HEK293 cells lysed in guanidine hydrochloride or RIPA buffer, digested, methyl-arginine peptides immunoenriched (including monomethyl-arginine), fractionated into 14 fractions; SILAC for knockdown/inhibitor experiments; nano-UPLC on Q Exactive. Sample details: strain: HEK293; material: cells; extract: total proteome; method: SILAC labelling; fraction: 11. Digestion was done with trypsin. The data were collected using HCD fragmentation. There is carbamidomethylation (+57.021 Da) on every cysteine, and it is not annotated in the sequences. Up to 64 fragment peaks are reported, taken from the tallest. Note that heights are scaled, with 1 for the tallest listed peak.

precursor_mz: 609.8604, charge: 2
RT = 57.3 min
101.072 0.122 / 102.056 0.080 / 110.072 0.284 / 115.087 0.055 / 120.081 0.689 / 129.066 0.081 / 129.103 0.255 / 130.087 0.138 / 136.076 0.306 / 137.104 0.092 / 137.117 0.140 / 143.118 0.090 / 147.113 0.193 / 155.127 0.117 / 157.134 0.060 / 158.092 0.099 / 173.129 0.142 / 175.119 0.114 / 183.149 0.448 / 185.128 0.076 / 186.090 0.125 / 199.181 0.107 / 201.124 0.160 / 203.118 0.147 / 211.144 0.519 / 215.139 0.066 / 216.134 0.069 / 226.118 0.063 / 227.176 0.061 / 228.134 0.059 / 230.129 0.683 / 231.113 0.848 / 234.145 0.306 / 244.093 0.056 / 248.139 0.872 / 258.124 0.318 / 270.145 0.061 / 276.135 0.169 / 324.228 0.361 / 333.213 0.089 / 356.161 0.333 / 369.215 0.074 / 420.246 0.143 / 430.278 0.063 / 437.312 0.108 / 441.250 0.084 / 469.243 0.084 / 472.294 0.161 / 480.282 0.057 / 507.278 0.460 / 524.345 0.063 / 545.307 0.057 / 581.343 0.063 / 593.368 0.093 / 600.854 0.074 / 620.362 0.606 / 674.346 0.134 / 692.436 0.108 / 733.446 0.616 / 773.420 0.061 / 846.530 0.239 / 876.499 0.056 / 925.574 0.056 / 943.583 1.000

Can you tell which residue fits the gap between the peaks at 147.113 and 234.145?
That is a gap of 87.032, so it matches serine (S) (residue mass 87.032).

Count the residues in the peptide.
It contains 11 residues.

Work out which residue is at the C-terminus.
Lysine, K.

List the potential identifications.
QFPLIISSVSK
Probability correct: 0.99
Other candidates: n/a

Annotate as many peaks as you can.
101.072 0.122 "a1" / 102.056 0.080 "unassigned" / 110.072 0.284 "unassigned" / 115.087 0.055 "unassigned" / 120.081 0.689 "F immonium" / 129.066 0.081 "unassigned" / 129.103 0.255 "y1-18" / 130.087 0.138 "y1-17" / 136.076 0.306 "unassigned" / 137.104 0.092 "unassigned" / 137.117 0.140 "unassigned" / 143.118 0.090 "unassigned" / 147.113 0.193 "y1" / 155.127 0.117 "unassigned" / 157.134 0.060 "unassigned" / 158.092 0.099 "unassigned" / 173.129 0.142 "internal-IS-28" / 175.119 0.114 "unassigned" / 183.149 0.448 "internal-PL-28" / 185.128 0.076 "unassigned" / 186.090 0.125 "unassigned" / 199.181 0.107 "internal-LI-28" / 201.124 0.160 "internal-IS" / 203.118 0.147 "unassigned" / 211.144 0.519 "internal-PL" / 215.139 0.066 "unassigned" / 216.134 0.069 "y2-18" / 226.118 0.063 "unassigned" / 227.176 0.061 "internal-LI" / 228.134 0.059 "unassigned" / 230.129 0.683 "unassigned" / 231.113 0.848 "unassigned" / 234.145 0.306 "y2" / 244.093 0.056 "unassigned" / 248.139 0.872 "a2" / 258.124 0.318 "b2-18" / 270.145 0.061 "unassigned" / 276.135 0.169 "b2" / 324.228 0.361 "internal-PLI" / 333.213 0.089 "y3" / 356.161 0.333 "b3-17" / 369.215 0.074 "unassigned" / 420.246 0.143 "y4" / 430.278 0.063 "unassigned" / 437.312 0.108 "internal-PLII" / 441.250 0.084 "unassigned" / 469.243 0.084 "b4-17" / 472.294 0.161 "y9^2" / 480.282 0.057 "unassigned" / 507.278 0.460 "y5" / 524.345 0.063 "internal-PLIIS" / 545.307 0.057 "unassigned" / 581.343 0.063 "b5-18" / 593.368 0.093 "unassigned" / 600.854 0.074 "parent-18^2" / 620.362 0.606 "y6" / 674.346 0.134 "unassigned" / 692.436 0.108 "unassigned" / 733.446 0.616 "y7" / 773.420 0.061 "unassigned" / 846.530 0.239 "y8" / 876.499 0.056 "unassigned" / 925.574 0.056 "y9-18" / 943.583 1.000 "y9"

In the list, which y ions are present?
y1, y2, y3, y4, y5, y6, y7, y8 and y9.

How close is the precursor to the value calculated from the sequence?
Expected m/z 609.8583; deviation +3.5 ppm.

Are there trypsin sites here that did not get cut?
Missed sites: 0.

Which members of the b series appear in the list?
b2.